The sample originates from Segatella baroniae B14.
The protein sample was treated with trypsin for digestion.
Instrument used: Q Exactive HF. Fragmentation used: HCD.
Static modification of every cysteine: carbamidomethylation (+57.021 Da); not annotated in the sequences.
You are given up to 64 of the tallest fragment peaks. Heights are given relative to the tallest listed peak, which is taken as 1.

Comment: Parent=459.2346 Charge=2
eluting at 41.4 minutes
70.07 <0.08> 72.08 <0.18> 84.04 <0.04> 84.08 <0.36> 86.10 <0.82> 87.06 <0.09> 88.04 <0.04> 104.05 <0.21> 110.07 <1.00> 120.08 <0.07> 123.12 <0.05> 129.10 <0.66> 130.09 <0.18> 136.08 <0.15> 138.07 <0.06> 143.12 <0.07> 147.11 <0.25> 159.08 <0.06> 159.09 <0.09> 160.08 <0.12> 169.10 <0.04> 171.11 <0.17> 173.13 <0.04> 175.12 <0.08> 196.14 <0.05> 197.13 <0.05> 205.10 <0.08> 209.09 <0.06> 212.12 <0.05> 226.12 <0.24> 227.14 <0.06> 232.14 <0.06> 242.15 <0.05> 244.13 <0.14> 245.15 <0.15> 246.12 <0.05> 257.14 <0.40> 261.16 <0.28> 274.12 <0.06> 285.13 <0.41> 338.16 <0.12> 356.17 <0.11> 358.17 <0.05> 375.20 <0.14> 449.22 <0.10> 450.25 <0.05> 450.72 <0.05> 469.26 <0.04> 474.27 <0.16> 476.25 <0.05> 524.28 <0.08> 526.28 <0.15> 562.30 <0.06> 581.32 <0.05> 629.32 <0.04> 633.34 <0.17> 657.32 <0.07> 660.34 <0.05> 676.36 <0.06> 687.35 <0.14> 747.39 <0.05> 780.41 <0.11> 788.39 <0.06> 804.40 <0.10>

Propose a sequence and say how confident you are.
HFALGMNK (very strong)

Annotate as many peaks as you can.
  84.08 Imm-K-NH3
  86.10 Imm-L/I
  87.06 Imm-N
  104.05 Imm-M
  110.07 Imm-H
  120.08 Imm-F
  129.10 y1-H2O
  130.09 y1-NH3
  143.12 internal LG-CO
  147.11 y1
  171.11 internal LG
  242.15 internal ALG
  244.13 y2-NH3
  257.14 a2
  261.16 y2
  285.13 b2
  338.16 b3-H2O
  356.17 b3
  449.22 y4
  450.72 precursor-NH3 2+
  469.26 b4
  526.28 b5
  562.30 y5
  629.32 a6
  633.34 y6
  657.32 b6
  780.41 y7

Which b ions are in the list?
b2, b3, b4, b5 and b6.

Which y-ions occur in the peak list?
y1, y2, y4, y5, y6 and y7.